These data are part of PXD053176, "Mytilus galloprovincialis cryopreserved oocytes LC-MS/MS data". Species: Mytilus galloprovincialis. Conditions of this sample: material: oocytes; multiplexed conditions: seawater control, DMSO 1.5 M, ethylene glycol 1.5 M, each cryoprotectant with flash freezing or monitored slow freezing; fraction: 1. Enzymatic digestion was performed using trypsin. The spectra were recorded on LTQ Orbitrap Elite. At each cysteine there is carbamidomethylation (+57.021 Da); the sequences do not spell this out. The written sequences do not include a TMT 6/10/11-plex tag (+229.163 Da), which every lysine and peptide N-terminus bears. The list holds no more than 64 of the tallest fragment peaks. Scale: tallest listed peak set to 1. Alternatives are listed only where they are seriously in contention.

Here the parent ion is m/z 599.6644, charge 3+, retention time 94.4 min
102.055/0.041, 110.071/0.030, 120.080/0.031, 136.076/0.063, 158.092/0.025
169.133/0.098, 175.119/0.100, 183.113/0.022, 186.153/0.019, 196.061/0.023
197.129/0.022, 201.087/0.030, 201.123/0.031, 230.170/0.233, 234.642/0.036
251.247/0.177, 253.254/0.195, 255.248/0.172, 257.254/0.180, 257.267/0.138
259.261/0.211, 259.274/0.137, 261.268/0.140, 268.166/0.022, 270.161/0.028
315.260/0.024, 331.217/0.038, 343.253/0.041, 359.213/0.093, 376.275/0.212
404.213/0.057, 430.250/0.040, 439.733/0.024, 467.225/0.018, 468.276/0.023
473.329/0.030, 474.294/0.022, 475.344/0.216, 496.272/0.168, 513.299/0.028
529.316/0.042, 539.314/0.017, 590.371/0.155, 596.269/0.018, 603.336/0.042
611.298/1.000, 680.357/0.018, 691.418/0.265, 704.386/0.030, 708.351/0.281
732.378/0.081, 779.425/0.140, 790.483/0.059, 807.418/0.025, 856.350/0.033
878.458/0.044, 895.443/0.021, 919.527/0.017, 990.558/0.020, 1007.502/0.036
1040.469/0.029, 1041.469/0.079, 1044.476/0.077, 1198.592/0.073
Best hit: EHDPVAEVTDVK
Conf.: 99%
PTMs: only the fixed ones
Calculated mass: 1795.9722 Da
Matched intensity: 59%
Bonds covered: 11 of 11
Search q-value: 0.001
Order not fixed by the main ion series: none
Interpreted peaks: {"611.298": "b3", "708.351": "b4", "691.418": "y4", "230.170": "cleaved tag", "475.344": "y2", "376.275": "y1", "496.272": "b2", "590.371": "y3", "779.425": "a5", "169.133": "internal PV-CO", "359.213": "b1", "790.483": "y5", "404.213": "b5++", "878.458": "b6", "102.055": "imm(E)", "331.217": "a1", "1007.502": "b7", "201.123": "internal VT", "201.087": "internal AE", "110.071": "imm(H)", "807.418": "b5", "439.733": "b6++", "468.276": "a2", "197.129": "internal PV", "183.113": "internal VT-H2O", "268.166": "internal PVA", "990.558": "y7", "680.357": "a4", "919.527": "y6"}